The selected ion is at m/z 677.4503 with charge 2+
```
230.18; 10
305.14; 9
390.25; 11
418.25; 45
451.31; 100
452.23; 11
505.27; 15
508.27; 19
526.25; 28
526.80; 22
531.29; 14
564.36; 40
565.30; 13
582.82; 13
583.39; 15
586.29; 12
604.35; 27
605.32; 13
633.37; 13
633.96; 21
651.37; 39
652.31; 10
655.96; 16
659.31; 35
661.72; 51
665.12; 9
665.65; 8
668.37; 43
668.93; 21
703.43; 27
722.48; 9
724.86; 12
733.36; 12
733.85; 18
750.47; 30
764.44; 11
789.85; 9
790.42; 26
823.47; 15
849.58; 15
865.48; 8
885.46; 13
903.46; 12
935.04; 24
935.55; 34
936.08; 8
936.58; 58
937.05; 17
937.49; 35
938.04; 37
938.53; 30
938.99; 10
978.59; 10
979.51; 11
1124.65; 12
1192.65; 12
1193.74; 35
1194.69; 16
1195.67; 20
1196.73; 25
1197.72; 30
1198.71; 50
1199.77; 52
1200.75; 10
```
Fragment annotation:
  451.31 y1 +K(tmtpro)
  564.36 y2 +L
  651.37 y3 +S
  750.47 y4 +V
  849.58 y5 +V
  936.58 y6 +S
  418.25 b1 +(tmtpro)-L
  505.27 b2 +S
  604.35 b3 +V
  703.43 b4 +V
  790.42 b5 +S
  903.46 b6 +L
  633.37 y3-H2O
  586.29 b3-H2O
  885.46 b6-H2O
  390.25 a1
  668.37 precursor-H2O++
  452.23 y1 isotope
  565.30 y2 isotope
  605.32 b3 isotope
  652.31 y3 isotope
Sequence: (tmtpro)-LSVVSLK(tmtpro) (prob. 99%)
Modifications: a TMTpro tag on the N-terminus and a TMTpro tag on K7
Formula: C50[13C]14H114N10[15N]4O16
Calculated monoisotopic mass: 1352.8888 Da
Bonds covered: 6 of 6
Protein: Kinetochore protein Nuf2 (NUF2, Q9BZD4)
Protein positions: 228-234
Protein's organism: Homo sapiens
Precursor neutral mass: 1352.886 Da
Residues whose order the peaks leave open: none

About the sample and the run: Species of origin: Homo sapiens. Experimental condition: strain: Ramos; material: cells; extract: streptavidin enrichment of probe-labelled proteins (protein-directed ABPP); method: TMT multiplex, MS3, Orbitrap; multiplexed conditions: DMSO or competitors FWG-1A, FWG-1B, FWG-2A, FWG-2B (50 µM, 3 h) followed by alkyne probes FWG-3A, FWG-3B, FWG-4A, FWG-4B (10 µM, 1 h); fraction: 10. Peptides were generated by digestion with trypsin. Fragmentation was carried out by CID. MS2 resolution: low (0.5 m/z tolerance).